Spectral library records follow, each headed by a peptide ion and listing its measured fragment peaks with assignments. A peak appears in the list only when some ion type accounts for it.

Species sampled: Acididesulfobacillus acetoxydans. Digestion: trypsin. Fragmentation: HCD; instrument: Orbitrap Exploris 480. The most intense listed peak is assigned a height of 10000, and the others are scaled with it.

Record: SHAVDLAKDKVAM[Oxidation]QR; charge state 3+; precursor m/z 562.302
[110.07, 1367] "H immonium"
[175.12, 877] "y1"
[197.10, 1562] "a2"
[225.10, 10000] "b2"
[244.13, 552] "internal KD"
[286.14, 900] "internal AVD"
[296.14, 3216] "b3"
[374.71, 658] "y6²⁺"
[395.20, 606] "b4"
[399.22, 551] "internal AVDL"
[457.26, 1048] "y4-CH4SO"
[469.25, 845] "b9²⁺"
[496.27, 1031] "y8²⁺"
[510.24, 1277] "b5"
[521.26, 2243] "y4"
[531.80, 920] "y9²⁺"
[533.29, 3598] "b10²⁺"
[540.97, 3849] "precursor-CH4SO³⁺"
[556.33, 2024] "y5-CH4SO"
[556.63, 858] "precursor-NH3³⁺"
[588.34, 1545] "y10²⁺"
[620.32, 2338] "y5"
[623.32, 1039] "b6"
[645.85, 1816] "y11²⁺"
[663.39, 1155] "y12-CH4SO²⁺"
[694.36, 886] "b7"
[695.38, 2699] "y12²⁺"
[698.90, 3687] "y13-CH4SO²⁺"
[730.90, 9519] "y13²⁺"
[748.42, 1263] "y6"
[799.45, 1073] "y14²⁺"
[863.45, 2338] "y7"
[991.52, 564] "y8"
Confidence: confident

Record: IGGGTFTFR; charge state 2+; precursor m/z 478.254
[120.08, 429] "F immonium"
[143.12, 717] "a2"
[171.11, 1079] "b2"
[175.12, 921] "y1"
[228.14, 190] "b3"
[305.16, 182] "y2-NH3"
[322.19, 238] "y2"
[384.20, 135] "y7-H2O²⁺"
[406.21, 185] "y3-NH3"
[423.24, 461] "y3"
[570.30, 681] "y4"
[671.35, 347] "y5"
[728.38, 542] "y6"
[785.40, 2783] "y7"
[824.41, 570] "y8-H2O"
[825.40, 428] "y8-NH3"
[842.42, 10000] "y8"
Confidence: confident